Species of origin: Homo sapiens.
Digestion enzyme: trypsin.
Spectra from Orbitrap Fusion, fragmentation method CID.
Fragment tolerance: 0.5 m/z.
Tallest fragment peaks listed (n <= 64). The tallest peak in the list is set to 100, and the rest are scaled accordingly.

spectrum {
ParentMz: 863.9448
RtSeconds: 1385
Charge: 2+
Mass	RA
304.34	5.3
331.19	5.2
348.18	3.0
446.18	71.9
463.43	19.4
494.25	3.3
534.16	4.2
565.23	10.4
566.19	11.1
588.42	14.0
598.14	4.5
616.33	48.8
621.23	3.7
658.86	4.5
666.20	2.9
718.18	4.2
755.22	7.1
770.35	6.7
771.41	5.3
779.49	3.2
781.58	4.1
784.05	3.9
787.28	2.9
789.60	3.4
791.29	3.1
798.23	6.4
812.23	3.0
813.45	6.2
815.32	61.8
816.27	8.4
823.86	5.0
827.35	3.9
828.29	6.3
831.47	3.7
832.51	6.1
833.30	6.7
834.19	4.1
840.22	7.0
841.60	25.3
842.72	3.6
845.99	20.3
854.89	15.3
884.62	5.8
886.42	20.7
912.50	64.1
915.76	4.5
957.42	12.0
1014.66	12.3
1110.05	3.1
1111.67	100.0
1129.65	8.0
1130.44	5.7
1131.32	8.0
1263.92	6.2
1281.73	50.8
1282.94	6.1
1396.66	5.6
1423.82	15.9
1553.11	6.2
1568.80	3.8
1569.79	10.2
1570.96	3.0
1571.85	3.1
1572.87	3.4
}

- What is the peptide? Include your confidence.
  1. (+229.16)-TDK(+42.01)PGAAPPSTEER (prob. 99%)

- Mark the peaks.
  - 304.34: y2
- 331.19: b1
- 446.18: b2
- 534.16: y4
- 588.42: a3
- 616.33: b3
- 621.23: y5
- 718.18: y6
- 770.35: b5
- 813.45: a6
- 815.32: y7
- 816.27: y7 isotope
- 841.60: b6
- 842.72: b6 isotope
- 854.89: precursor-H2O 2+
- 886.42: y8
- 912.50: b7
- 957.42: y9
- 1014.66: y10
- 1111.67: y11
- 1281.73: y12
- 1396.66: y13
- 1423.82: b12

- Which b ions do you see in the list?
  b1, b2, b3, b5, b6, b7 and b12.